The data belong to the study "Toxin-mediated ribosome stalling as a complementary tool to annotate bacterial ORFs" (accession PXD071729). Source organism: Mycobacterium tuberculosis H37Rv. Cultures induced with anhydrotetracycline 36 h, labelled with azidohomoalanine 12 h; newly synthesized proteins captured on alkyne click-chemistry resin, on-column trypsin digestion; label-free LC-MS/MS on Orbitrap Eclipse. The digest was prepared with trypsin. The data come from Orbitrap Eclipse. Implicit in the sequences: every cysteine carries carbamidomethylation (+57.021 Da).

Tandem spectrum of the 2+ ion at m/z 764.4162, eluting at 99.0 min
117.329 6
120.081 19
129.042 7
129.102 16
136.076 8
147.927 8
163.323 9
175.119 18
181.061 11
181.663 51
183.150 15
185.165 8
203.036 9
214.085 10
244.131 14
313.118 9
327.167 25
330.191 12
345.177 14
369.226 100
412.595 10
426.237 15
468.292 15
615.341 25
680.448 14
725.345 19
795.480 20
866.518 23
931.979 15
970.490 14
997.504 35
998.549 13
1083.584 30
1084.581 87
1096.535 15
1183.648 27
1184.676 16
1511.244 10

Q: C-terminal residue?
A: Arginine [R].

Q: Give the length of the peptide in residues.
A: The peptide is 15 residues long.

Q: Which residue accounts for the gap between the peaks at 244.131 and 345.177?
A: The step is 101.046; threonine (T) has residue mass 101.048 and matches it.

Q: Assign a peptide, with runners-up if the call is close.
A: SGVTVSMADVLVPPR
Est. probability: 99%
Other contenders: n/a

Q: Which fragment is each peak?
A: y1 175.12, y3 369.23, y4 468.29, y6 680.45, y7 795.48, y8 866.52, y10 1084.58, y11 1183.65, b3 244.13, b4 345.18, b4-H2O 327.17, b5-H2O 426.24